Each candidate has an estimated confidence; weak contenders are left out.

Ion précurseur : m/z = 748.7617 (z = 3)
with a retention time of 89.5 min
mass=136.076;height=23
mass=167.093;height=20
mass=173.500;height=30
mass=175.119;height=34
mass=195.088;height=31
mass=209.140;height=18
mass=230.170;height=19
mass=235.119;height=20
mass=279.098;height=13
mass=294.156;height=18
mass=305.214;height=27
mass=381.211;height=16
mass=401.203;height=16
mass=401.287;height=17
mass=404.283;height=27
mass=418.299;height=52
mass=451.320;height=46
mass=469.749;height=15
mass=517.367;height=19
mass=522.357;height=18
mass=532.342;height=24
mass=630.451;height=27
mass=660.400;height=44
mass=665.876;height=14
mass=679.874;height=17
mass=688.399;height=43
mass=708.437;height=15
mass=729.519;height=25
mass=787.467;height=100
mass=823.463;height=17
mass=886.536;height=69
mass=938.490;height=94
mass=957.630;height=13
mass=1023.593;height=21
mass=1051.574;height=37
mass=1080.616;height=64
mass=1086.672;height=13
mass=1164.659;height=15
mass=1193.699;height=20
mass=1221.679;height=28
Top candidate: [TMTpro]-LNQYDLLGHVVGTEIIR
Match probability: 99%
Theoretical neutral mass: 2243.2599 Da
Intensity explained: 72%
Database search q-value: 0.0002
Observed mass: 2243.263 Da
Order not shown by the fragments: G12-E14
Annotated peaks:
136.076: Imm-Y
167.093: internal GH-28
175.119: y1
195.088: internal GH
279.098: internal YD
294.156: internal GHV
305.214: cleaved tag
401.203: internal GTEI
401.287: y3
418.299: b1
532.342: b2
660.400: b3
679.874: b9^2
688.399: y6
787.467: y7
823.463: b4
886.536: y8
938.490: b5
1023.593: y9
1051.574: b6
1080.616: y10
1164.659: b7
1193.699: y11
1221.679: b8

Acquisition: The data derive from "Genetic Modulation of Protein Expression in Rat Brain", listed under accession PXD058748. The material is from Rattus norvegicus. Recorded for this sample: material: whole brain. The digesting enzyme was trypsin. Instrument: Orbitrap Fusion (fragmentation by HCD).